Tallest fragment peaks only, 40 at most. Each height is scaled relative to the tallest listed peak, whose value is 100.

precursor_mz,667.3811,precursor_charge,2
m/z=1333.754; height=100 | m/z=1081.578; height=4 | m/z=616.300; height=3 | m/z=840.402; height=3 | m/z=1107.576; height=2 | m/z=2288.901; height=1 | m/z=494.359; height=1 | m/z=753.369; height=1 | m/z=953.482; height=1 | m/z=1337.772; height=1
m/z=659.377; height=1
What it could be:
1. [+26.0157]-LIKISHPSQRE [very low, 35%]
2. none of these [moderate, 65%]
Observed mass: 1332.748 Da
Ions assigned:
m/z=1333.754; height=100; ion=parent | m/z=1081.578; height=4; ion=y9 | m/z=616.300; height=3; ion=y5 | m/z=840.402; height=3; ion=y7 | m/z=1107.576; height=2; ion=unknown | m/z=2288.901; height=1; ion=unknown | m/z=494.359; height=1; ion=unknown | m/z=753.369; height=1; ion=y6 | m/z=953.482; height=1; ion=y8 | m/z=1337.772; height=1; ion=unknown
m/z=659.377; height=1; ion=unknown

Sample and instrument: The biological source of the sample is Caenorhabditis elegans. Cleaved with Glu-C.